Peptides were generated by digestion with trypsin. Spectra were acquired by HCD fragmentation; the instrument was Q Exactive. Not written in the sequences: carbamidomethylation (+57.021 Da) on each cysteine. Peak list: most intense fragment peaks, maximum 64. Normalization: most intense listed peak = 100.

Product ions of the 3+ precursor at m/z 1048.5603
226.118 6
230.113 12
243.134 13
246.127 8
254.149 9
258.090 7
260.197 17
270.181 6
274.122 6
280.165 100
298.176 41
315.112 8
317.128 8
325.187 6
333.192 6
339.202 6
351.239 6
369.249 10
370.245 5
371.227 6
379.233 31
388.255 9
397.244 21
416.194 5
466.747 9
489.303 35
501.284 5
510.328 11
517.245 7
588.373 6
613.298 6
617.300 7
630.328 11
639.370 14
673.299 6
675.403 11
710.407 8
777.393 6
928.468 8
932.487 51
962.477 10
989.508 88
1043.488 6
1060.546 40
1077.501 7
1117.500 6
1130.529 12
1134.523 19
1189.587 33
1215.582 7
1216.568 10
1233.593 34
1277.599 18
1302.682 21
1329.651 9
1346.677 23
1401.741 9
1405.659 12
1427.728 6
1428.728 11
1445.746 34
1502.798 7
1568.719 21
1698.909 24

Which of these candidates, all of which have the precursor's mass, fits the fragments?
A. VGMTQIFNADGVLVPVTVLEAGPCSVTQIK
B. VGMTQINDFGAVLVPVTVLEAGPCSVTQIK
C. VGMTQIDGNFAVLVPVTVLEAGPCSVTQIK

Answer: A
b and y ion matches: 23 for A, 20 for B and 20 for C.

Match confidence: near certain, 99%
Ion assignments: 260.197 is y2 +IK, 388.255 is y3 +Q, 489.303 is y4 +T, 588.373 is y5 +V, 675.403 is y6 +S, 932.487 is y8 +PC, 466.747 is y8++, 989.508 is y9 +G, 1060.546 is y10 +A, 1189.587 is y11 +E, 1302.682 is y12 +L, 1401.741 is y13 +V, 1502.798 is y14 +T, 1698.909 is y16 +PV, 517.245 is b5, 630.328 is b6 +I, 777.393 is b7 +F, 962.477 is b9 +NA, 1077.501 is b10 +D, 1134.523 is b11 +G, 1233.593 is b12 +V, 1346.677 is b13 +L, 1445.746 is b14 +V, 370.245 is y3-H2O, 371.227 is y3-NH3, 613.298 is b6-NH3, 1117.500 is b11-NH3, 1215.582 is b12-H2O, 1216.568 is b12-NH3, 1329.651 is b13-NH3, 1427.728 is b14-H2O, 1428.728 is b14-NH3, 226.118 is int(AGP), 230.113 is int(TQ), 243.134 is int(LE), 258.090 is int(PC), 270.181 is int(GVL), 280.165 is int(PVT-H2O), 298.176 is int(PVT), 315.112 is int(GPC), 369.249 is int(GVLV), 397.244 is int(VPVT), 510.328 is int(PVTVL), 639.370 is int(PVTVLE), 673.299 is int(PCSVTQ)
Likely also present: VGVCIYQFSDNFMTLFR (2+), giving 416.194 is b4, 928.468 is y7, 1130.529 is y9, 1277.599 is y10, 1405.659 is y11, 1568.719 is y12